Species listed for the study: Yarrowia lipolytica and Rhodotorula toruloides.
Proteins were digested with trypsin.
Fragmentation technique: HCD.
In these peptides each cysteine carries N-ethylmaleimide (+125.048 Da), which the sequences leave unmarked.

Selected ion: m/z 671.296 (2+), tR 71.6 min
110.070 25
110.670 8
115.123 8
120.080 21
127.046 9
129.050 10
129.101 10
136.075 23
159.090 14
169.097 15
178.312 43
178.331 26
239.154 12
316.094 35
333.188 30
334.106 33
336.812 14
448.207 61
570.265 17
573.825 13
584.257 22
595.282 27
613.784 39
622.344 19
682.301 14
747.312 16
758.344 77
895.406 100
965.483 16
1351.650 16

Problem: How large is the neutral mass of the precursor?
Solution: Take the m/z, subtract 1.00728, multiply what remains by 2, and you get 1340.577 Da.

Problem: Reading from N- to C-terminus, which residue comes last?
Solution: R, that is, arginine.

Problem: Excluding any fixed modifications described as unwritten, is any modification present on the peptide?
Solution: No, nothing to report.

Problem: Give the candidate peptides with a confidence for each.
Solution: DSMIHYFDGTR, very high, 99%

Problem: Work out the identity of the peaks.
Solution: 895.41 = y7; 758.34 = y6; 613.78 = y10 2+; 316.09 = b3-H2O; 334.11 = b3; 333.19 = y3; 595.28 = y5; 110.07 = imm H; 136.08 = imm Y; 120.08 = imm F; 570.27 = y9 2+; 747.31 = b6

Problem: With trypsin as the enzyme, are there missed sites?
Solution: The peptide contains none.

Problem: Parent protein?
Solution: vesicle-fusing ATPase (Rt10032_c07g3090, A0A511KFC3, Rhodotorula toruloides), residues 1669 to 1679; it is shared, with other genes numbering 3.

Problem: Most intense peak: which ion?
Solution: mz=895.406; ion=y7; description=the last 7 residues (HYFDGTR), charge 1+

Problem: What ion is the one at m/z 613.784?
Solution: That's y10 2+ at m/z 613.784, in other words the last 10 residues (SMIHYFDGTR), charge 2+.